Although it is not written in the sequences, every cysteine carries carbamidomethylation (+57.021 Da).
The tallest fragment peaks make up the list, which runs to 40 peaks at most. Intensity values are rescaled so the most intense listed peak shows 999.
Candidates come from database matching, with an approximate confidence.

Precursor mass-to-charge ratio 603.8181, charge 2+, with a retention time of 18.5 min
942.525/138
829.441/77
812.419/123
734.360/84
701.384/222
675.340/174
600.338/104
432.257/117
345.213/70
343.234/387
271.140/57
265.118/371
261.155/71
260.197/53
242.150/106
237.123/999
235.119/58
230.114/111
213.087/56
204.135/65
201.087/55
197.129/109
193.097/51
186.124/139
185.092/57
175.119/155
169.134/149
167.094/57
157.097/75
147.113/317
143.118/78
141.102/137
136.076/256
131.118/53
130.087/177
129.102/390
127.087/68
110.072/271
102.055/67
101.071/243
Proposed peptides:
- TYLQTGAEPVK (very likely, 90%)
Modified residues: none
Monoisotopic mass: 1205.6292 Da
Backbone bonds with an ion: 6 of 10
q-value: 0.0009
Source protein: ABC transporter ATP-binding protein (A1356_10775, A0A291IMK2)
Protein positions: 13-23
Observed mass: 1205.622 Da
Peak assignments: 147.113 (y1), 343.234 (y3), 600.338 (y6), 701.384 (y7), 829.441 (y8), 942.525 (y9), 265.118 (b2), 129.102 (y1-H2O), 130.087 (y1-NH3), 812.419 (y8-NH3), 237.123 (a2), 169.134 (PV-CO internal), 197.129 (PV internal), 201.087 (AE internal), 230.114 (QT internal), 242.150 (LQ internal), 101.071 (imm Q), 102.055 (imm E), 136.076 (imm Y)

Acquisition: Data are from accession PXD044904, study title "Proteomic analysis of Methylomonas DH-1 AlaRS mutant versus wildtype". Organism(s): Methylomonas sp. The study asks why a single-point mutation (L219M) in alanyl-tRNA synthetase raises lactate tolerance in the methanotroph Methylomonas sp. DH-1. Whole-cell proteomes of strains carrying wild-type AlaRS or AlaRS L219M were compared under normal growth and lactate stress. The sample: strain: DH-1; material: cells; medium: nitrate mineral salts medium with 20% methane. The peptides come from proteins digested with trypsin. Recorded with HCD fragmentation (instrument: Q Exactive Plus).